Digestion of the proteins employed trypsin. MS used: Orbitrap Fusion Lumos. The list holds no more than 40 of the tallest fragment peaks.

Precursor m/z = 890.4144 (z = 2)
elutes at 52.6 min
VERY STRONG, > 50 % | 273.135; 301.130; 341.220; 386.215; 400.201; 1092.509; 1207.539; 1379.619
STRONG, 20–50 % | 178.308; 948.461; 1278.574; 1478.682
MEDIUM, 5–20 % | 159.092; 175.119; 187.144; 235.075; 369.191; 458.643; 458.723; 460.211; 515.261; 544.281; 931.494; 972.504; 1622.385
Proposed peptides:
1) DWVTADGSSGFPAEANR	90%
Modifications: none
Chemical formula: C76H110N22O28
Mass error: +15.9 ppm
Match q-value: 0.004
Order not fixed by the main ion series: D1-W2, G7-S8, S9-N16
Peak annotations: 175.119 [y1 +R] | 948.461 [y9] | 1092.509 [y11 +GS] | 1207.539 [y12 +D] | 1278.574 [y13 +A] | 1379.619 [y14 +T] | 1478.682 [y15 +V] | 159.092 [W immonium]